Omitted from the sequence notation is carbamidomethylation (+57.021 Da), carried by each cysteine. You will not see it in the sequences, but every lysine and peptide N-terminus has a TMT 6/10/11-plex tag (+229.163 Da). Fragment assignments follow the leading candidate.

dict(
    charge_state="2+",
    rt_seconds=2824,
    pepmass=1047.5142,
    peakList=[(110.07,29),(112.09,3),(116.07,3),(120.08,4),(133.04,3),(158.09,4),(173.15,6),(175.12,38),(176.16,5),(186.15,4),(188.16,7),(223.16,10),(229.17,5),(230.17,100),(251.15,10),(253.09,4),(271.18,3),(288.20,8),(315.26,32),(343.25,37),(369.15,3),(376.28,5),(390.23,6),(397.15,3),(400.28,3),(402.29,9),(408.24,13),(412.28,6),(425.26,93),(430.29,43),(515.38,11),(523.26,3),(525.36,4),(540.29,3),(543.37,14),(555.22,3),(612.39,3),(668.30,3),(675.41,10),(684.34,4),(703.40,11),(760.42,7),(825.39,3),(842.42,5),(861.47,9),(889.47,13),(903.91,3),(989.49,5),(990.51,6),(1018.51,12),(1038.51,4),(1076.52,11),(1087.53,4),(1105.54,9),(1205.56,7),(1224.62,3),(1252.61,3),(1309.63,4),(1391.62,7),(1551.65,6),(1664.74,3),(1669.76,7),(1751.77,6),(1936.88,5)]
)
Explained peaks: [(175.12, "y1"), (288.20, "y2"), (425.26, "y3"), (540.29, "y4"), (684.34, "y6"), (842.42, "y8"), (989.49, "y9"), (1076.52, "y10"), (1205.56, "y11"), (1391.62, "y13"), (1551.65, "y14"), (1664.74, "y15"), (1751.77, "y16"), (343.25, "b1"), (430.29, "b2"), (543.37, "b3"), (703.40, "b4"), (760.42, "b5"), (889.47, "b6"), (1018.51, "b7"), (1105.54, "b8"), (1252.61, "b9"), (1309.63, "b10"), (1669.76, "b14"), (903.91, "b15²⁺"), (158.09, "y1-NH3"), (271.18, "y2-NH3"), (408.24, "y3-NH3"), (523.26, "y4-NH3"), (825.39, "y8-NH3"), (412.28, "b2-H2O"), (525.36, "b3-H2O"), (1087.53, "b8-H2O"), (315.26, "a1"), (402.29, "a2"), (515.38, "a3"), (675.41, "a4"), (861.47, "a6"), (990.51, "a7"), (1224.62, "a9"), (1038.51, "precursor-H2O²⁺"), (223.16, "HI-CO internal"), (251.15, "HI internal"), (253.09, "DH internal"), (397.15, "GSDH internal"), (110.07, "imm H"), (112.09, "imm R-NH3"), (120.08, "imm F"), (133.04, "imm C(cam)"), (230.17, "tag ion")]
Interpretation: LSLCGEESFGTGSDHIR (0.99)
Mods: only the fixed ones
Elemental formula: C85[13C]4H141N24[15N]O31S
Theoretical neutral mass: 2093.0051 Da
Error: +4.2 ppm
Matched intensity: 92%
Bonds covered: 15 of 16
Species: Mus musculus
Observed mass: 2093.014 Da

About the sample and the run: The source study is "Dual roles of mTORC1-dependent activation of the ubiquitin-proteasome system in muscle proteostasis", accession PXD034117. The material is from Mus musculus. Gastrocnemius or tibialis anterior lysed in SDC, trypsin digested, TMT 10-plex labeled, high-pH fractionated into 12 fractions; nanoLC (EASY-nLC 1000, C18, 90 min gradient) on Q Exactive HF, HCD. The protease here was trypsin. The mass spectrometer used for acquisition was Q Exactive HF.